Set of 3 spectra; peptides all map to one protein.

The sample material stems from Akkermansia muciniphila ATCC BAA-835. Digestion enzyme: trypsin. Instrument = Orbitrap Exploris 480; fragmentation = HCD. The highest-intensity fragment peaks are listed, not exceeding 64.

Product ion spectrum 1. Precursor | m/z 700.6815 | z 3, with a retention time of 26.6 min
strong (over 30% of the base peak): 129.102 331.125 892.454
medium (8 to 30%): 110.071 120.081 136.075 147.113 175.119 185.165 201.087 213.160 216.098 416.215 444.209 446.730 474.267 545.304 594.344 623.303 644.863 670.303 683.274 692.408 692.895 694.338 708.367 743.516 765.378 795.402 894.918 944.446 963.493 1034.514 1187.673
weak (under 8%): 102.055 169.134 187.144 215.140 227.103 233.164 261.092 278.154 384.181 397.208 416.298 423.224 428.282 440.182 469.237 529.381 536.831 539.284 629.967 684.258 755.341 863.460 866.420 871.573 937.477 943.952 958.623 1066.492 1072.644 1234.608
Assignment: SQDIPEPVAEAAPSYAPTTR
P(correct): 0.99
Annotated peaks: 892.454 = y_8; 331.125 = b_3; 446.730 = y_8 2+; 444.209 = b_4; 795.402 = y_7; 216.098 = b_2; 963.493 = y_9; 474.267 = y_4; 623.303 = internal-PEPVAE; 708.367 = y_6; 416.215 = a_4; 175.119 = y_1; 545.304 = y_5; 670.303 = b_6; 136.075 = imm. Y; 201.087 = internal-AE; 227.103 = internal-PE; 397.208 = internal-EPVA; 423.224 = internal-PEPV; 1234.608 = y_12; 866.420 = b_8; 102.055 = imm. E; 539.284 = internal-PVAEAA

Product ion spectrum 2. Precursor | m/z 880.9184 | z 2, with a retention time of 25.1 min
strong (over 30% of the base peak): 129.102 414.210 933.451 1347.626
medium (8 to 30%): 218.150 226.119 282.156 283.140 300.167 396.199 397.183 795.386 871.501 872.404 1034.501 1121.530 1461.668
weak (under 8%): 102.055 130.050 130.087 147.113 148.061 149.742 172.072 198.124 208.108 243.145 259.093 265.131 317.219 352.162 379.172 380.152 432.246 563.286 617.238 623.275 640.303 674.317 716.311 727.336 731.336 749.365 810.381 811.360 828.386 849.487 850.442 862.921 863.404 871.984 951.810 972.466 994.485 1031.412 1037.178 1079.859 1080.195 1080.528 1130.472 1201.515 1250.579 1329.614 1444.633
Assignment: GNKNPESTPSWMDVAK
P(correct): 0.99
Annotated peaks: 1347.626 = y_12; 414.210 = b_4; 129.102 = y_1-H2O; 933.451 = y_8; 397.183 = b_4-NH3; 1461.668 = y_13; 872.404 = prec-NH3 2+; 1121.530 = y_10; 300.167 = b_3; 396.199 = b_4-H2O; 283.140 = b_3-NH3; 1034.501 = y_9; 282.156 = b_3-H2O; 218.150 = y_2; 795.386 = y_14 2+; 828.386 = b_8; 617.238 = internal-PSWMD; 1250.579 = y_11; 147.113 = y_1; 563.286 = y_5; 432.246 = y_4; 674.317 = y_12 2+; 102.055 = imm. E; 317.219 = y_3; 749.365 = y_6; 243.145 = internal-NK; 811.360 = b_8-NH3; 716.311 = internal-PSWMDV; 640.303 = b_6; 623.275 = b_6-NH3; 810.381 = b_8-H2O; 727.336 = b_7; 731.336 = y_13 2+; 172.072 = b_2; 130.087 = y_1-NH3

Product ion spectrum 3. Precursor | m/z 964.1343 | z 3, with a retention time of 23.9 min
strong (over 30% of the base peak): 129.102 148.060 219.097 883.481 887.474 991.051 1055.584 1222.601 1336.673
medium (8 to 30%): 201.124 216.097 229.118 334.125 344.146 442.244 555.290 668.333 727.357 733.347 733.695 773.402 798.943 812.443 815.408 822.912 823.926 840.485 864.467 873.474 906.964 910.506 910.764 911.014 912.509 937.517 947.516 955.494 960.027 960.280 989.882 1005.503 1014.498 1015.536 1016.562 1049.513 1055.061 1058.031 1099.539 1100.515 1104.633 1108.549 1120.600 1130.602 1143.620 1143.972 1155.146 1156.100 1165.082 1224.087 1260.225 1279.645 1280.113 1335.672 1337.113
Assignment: KAASVHAFAPEPETHAPASQSTLDIDAE
P(correct): 0.99
Annotated peaks: 1222.601 = b_24 2+; 883.481 = b_9; 148.060 = y_1; 219.097 = y_2; 1336.673 = b_26 2+; 1014.498 = b_20 2+; 1099.539 = b_22-H2O 2+; 1337.113 = y_26-H2O 2+; 668.333 = b_13 2+; 1165.082 = b_23 2+; 822.912 = b_16 2+; 555.290 = b_11 2+; 1108.549 = b_22 2+; 334.125 = y_3; 442.244 = b_9 2+; 1335.672 = b_13; 1058.031 = b_21 2+; 812.443 = b_8; 344.146 = internal-DID; 1049.513 = b_21-NH3 2+; 1156.100 = b_23-H2O 2+; 906.964 = b_18 2+; 1005.503 = b_20-H2O 2+

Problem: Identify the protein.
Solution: Polymer-forming cytoskeletal protein (Amuc_1454, B2UL03).

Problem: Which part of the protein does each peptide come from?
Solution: GNKNPESTPSWMDVAK (13-28), SQDIPEPVAEAAPSYAPTTR (29-48), KAASVHAFAPEPETHAPASQSTLDIDAE (168-195).

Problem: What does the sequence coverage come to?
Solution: That is 64 of 195 residues, so 33%.